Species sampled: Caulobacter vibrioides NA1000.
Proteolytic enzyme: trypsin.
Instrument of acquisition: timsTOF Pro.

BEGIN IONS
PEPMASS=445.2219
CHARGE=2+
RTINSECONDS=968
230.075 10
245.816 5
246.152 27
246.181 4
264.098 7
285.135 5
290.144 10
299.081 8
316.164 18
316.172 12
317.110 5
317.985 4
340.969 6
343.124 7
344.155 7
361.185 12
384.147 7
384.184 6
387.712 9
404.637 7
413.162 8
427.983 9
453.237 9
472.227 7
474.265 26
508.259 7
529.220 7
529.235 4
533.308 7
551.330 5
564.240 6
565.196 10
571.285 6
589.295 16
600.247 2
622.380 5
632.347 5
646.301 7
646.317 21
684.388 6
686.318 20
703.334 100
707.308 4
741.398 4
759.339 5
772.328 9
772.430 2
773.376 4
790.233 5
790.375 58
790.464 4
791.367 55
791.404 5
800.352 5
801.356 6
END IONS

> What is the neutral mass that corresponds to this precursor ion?
(m/z − 1.00728) × 2 = 888.429 Da.

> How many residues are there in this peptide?
The peptide is 9 residues long.

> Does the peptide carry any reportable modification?
None to report.

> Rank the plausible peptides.
VSGGDLDAR
Reliability: almost certain

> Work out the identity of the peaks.
| m/z | ion |
|---|---|
| 246.15 | y2 |
| 361.19 | y3 |
| 474.27 | y4 |
| 589.30 | y5 |
| 646.32 | y6 |
| 703.33 | y7 |
| 790.38 | y8 |
| 344.16 | y3-NH3 |
| 571.29 | y5-H2O |
| 686.32 | y7-NH3 |
| 317.11 | int. SGGD |